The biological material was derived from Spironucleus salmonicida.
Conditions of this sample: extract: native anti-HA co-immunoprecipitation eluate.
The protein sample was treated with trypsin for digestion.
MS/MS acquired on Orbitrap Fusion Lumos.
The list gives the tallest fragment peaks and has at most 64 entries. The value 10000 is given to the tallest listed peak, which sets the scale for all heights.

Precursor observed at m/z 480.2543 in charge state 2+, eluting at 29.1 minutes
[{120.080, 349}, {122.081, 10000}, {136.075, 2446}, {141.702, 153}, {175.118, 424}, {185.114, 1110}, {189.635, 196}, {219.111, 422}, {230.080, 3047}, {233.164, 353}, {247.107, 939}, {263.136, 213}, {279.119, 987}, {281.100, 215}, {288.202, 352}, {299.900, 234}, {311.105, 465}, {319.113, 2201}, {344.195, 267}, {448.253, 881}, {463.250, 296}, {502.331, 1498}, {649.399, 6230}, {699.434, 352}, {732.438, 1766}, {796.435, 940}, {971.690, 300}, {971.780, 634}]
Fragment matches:
| m/z | ion |
|---|---|
| 175.118 | y1 |
| 288.202 | y2 |
| 502.331 | y4 |
| 649.399 | y5 |
| 796.435 | y6 |
| 311.105 | b2 |
| 732.438 | y6-CH4SO |
| 247.107 | b2-CH4SO |
| 448.253 | precursor-CH4SO(2+) |
| 120.080 | immonium F |
| 136.075 | immonium Y |
Candidates, best first:
#1 YM[+15.9949]FTLLR [99%]
Molecular formula: C45H70N10O11S
Calculated mass: 958.4946 Da
Precursor error: -0.6 ppm
Explained intensity: 44%
Backbone bonds with an ion: 5 of 6
Taxon: Spironucleus salmonicida
Precursor neutral mass: 958.494 Da